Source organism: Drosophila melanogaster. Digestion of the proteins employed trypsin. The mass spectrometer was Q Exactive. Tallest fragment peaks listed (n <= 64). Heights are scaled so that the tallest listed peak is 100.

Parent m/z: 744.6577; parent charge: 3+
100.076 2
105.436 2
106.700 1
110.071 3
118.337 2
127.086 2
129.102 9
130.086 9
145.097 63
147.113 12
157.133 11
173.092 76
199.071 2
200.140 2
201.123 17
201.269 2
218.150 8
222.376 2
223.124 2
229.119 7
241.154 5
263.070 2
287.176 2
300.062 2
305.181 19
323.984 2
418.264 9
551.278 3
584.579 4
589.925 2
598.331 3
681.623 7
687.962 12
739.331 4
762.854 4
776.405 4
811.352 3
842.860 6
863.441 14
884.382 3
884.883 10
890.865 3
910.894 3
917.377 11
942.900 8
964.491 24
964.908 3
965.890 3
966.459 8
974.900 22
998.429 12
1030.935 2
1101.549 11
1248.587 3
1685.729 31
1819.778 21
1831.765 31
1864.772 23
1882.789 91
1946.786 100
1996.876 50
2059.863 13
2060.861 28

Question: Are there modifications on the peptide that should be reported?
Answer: Yes, it has oxidation on M5, carbamidomethylation on C6 and oxidation on M7.

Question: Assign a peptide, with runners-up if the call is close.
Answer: TAIDM(+15.99)C(+57.02)M(+15.99)EFHTSTQELSAK 0.99

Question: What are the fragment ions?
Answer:
immonium H: 110.071
y1-H2O: 129.102
y1-NH3: 130.086
a2: 145.097
y1: 147.113
b2: 173.092
y2-H2O: 200.140
y2-NH3: 201.123
y2: 218.150
internal ID: 229.119
internal DM(+15.99): 263.070
y3-H2O: 287.176
y3: 305.181
y4: 418.264
y10++: 551.278
y13++: 762.854
y7: 776.405
y14++: 842.860
y8: 863.441
y9: 964.491
y16-H2O++: 964.908
y10: 1101.549
y15: 1831.765
y16-CH4SO: 1882.789
y16: 1946.786
y17: 2059.863
y17 isotope: 2060.861

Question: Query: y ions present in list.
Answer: y1, y2, y3, y4, y7, y8, y9, y10, y13, y14, y15, y16 and y17.

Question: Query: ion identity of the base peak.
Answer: The peak at m/z 1946.786 is the ion y16, which here means the last 16 residues (DMCMEFHTSTQELSAK), charge 1+.